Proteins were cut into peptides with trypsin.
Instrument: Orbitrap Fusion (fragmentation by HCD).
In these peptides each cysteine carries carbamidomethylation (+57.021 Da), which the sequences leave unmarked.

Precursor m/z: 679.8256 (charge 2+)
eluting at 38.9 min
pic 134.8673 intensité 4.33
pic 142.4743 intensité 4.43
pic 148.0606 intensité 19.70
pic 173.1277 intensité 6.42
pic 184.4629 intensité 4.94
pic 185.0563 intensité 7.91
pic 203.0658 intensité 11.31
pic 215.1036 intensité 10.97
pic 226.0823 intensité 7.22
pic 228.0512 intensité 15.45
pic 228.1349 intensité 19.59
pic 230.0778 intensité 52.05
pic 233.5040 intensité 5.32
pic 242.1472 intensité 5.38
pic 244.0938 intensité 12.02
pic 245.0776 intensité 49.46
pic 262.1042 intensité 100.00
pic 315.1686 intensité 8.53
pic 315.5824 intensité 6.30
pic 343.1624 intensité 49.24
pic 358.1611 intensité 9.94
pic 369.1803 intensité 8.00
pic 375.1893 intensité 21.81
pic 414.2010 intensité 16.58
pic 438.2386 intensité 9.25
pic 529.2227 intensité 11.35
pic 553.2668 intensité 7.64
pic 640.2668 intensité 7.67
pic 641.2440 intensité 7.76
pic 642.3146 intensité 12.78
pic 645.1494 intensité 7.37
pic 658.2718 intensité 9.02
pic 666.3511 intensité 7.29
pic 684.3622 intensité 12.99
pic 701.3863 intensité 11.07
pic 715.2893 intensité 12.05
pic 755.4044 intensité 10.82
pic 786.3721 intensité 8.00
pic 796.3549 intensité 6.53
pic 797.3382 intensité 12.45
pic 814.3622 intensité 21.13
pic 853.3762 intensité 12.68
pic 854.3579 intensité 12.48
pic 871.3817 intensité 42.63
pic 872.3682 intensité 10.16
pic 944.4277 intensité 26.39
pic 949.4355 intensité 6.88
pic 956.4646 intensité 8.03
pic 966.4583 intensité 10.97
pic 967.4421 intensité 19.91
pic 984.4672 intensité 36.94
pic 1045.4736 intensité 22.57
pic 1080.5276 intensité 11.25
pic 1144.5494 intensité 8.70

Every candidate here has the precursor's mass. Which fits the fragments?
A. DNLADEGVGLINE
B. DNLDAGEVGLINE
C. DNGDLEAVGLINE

DNLADEGVGLINE (A).

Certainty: 99%
Peak identities: y1 148.0606, y2 262.1042, y3 375.1893, y7 701.3863, b2 230.0778, b3 343.1624, b4 414.2010, b5 529.2227, b6 658.2718, b7 715.2893, b8 814.3622, b9 871.3817, b10 984.4672, y2-H2O 244.0938, y2-NH3 245.0776, y3-NH3 358.1611, y7-NH3 684.3622, b6-NH3 641.2440, b8-H2O 796.3549, b8-NH3 797.3382, b9-H2O 853.3762, b9-NH3 854.3579, b10-H2O 966.4583, b10-NH3 967.4421, b11-NH3 1080.5276, a3 315.1686, internal NL 228.1349